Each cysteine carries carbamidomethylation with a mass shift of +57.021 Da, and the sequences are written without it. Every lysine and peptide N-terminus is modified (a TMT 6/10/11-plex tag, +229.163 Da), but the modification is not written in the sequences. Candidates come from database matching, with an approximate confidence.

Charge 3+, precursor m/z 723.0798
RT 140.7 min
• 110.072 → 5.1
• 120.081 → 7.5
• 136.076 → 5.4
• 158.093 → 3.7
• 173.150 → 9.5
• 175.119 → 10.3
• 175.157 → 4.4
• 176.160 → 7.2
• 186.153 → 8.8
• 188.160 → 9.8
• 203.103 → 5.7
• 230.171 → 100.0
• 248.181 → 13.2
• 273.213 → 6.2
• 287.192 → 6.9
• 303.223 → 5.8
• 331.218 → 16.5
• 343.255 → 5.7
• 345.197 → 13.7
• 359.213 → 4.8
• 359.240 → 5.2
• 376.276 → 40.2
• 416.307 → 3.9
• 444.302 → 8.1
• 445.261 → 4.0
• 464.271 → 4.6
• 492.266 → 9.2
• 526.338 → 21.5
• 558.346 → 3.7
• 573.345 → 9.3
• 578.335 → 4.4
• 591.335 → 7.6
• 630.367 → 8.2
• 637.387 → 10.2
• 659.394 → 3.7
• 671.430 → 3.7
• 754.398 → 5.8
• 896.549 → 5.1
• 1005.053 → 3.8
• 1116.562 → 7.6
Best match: TLEGLEEDGKGGFK (0.99)
Modified residues: only the fixed ones
Molecular formula: C88[13C]12H162N19[15N]3O30
Calculated mass: 2166.2141 Da
Backbone bonds with an ion: 7 of 13
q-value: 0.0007
Peak labels: 230.17 (whole tag); 376.28 (y1); 526.34 (y6^2+); 331.22 (b1); 637.39 (y4); 573.35 (b3); 630.37 (b4); 444.30 (b2); 1116.56 (b8); 120.08 (imm F); 303.22 (a1); 416.31 (a2)

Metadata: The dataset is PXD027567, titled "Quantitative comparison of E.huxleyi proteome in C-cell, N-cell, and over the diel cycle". Sample origin: Emiliania huxleyi. Protease: trypsin. Recorded with HCD fragmentation (instrument: Q Exactive HF).